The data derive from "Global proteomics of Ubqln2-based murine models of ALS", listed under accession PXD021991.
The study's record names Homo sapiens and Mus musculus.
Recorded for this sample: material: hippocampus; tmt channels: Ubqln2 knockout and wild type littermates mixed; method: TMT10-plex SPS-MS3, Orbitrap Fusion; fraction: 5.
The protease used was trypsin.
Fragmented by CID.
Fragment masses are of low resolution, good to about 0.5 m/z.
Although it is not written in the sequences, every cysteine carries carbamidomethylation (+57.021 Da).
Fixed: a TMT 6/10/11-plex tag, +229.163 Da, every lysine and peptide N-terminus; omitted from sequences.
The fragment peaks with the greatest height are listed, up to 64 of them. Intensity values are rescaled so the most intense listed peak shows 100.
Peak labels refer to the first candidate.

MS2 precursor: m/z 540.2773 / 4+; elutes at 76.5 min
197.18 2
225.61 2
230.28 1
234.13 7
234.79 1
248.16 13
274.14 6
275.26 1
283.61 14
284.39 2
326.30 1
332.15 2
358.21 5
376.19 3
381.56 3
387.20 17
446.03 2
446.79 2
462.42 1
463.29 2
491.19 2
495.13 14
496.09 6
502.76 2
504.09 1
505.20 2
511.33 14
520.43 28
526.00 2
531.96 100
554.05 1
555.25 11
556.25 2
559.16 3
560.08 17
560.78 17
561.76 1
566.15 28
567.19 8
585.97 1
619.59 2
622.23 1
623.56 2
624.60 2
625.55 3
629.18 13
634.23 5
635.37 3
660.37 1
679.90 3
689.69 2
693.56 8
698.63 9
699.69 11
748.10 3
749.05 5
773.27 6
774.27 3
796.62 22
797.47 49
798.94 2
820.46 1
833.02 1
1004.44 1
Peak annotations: 248.16: b2++ | 274.14: y2 | 283.61: b3++ | 358.21: b1 | 381.56: b5++ | 387.20: y6++ | 495.13: b2 | 496.09: b2 M+1 | 502.76: b7++ | 511.33: y8-H2O++ | 520.43: y8++ | 531.96: y13+++ | 555.25: y14+++ | 560.08: b8++ | 566.15: b3 | 567.19: b3 M+1 | 629.18: b14+++ | 634.23: y10++ | 693.56: b10++ | 698.63: y11++ | 773.27: y6 | 774.27: y6 M+1 | 796.62: y13++
Putative IDs:
- QHAPVEIDEHPCIEVR (0.99)
Elemental formula: C90[13C]4H149N26[15N]O29S; Calculated mass: 2157.0840 Da; Mass error: -1.8 ppm; Protein match: Ankyrin-2 (Ank2, Q8C8R3); Protein positions: 1571-1586; Taxon: Mus musculus; Residues the ladder does not order: P4-V5, E9-H10, P11-E14, V15-R16